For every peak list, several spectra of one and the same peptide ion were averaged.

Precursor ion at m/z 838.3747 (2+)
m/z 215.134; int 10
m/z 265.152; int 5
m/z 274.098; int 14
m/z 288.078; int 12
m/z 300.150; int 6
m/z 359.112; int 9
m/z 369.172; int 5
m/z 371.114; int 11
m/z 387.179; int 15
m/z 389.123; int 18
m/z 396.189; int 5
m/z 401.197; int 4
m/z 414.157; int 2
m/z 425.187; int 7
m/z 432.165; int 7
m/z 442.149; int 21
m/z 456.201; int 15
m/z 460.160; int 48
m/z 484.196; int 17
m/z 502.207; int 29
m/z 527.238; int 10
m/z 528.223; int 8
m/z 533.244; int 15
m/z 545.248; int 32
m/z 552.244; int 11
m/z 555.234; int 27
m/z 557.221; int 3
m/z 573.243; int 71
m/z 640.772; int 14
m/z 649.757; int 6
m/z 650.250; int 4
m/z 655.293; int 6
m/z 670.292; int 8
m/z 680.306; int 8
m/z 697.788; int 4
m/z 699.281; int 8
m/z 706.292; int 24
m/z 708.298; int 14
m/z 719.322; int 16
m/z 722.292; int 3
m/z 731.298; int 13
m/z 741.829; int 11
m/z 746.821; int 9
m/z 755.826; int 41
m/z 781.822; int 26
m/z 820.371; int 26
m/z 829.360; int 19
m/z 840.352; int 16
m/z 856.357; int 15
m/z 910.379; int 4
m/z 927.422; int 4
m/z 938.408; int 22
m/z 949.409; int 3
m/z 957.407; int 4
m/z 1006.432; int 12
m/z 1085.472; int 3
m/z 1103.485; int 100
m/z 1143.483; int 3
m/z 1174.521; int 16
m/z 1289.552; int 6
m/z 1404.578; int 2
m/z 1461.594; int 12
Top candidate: ITGDDAPGETWHMVF
P(correct): 99%
Modifications: none | Elemental formula: C75H106N18O24S | Matched intensity: 75% | Bond coverage: 14 of 14 | Residues the ladder does not order: none
Annotated peaks: [(215.134, "b2"), (265.152, "y2"), (274.098, "int(TGD)"), (288.078, "int(GDD)"), (359.112, "int(GDDA)"), (369.172, "b4-18"), (387.179, "b4"), (389.123, "int(TGDD)"), (396.189, "y3"), (425.187, "int(TWH)"), (484.196, "b5-18"), (502.207, "b5"), (533.244, "y4"), (545.248, "a6"), (552.244, "y9^2"), (555.234, "b6-18"), (573.243, "b6"), (640.772, "b12^2"), (670.292, "b7"), (706.292, "b13^2"), (708.298, "int(PGETWH)"), (719.322, "y5"), (722.292, "y13-18^2"), (731.298, "y13^2"), (746.821, "b14-18^2"), (755.826, "b14^2"), (781.822, "y14^2"), (820.371, "y6"), (829.360, "precursor-18^2"), (856.357, "b9"), (949.409, "y7"), (957.407, "b10"), (1006.432, "y8"), (1085.472, "y9-18"), (1103.485, "y9"), (1143.483, "b11"), (1174.521, "y10"), (1289.552, "y11"), (1404.578, "y12"), (1461.594, "y13")]

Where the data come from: The sample is from Zea mays. Fragmented by CID.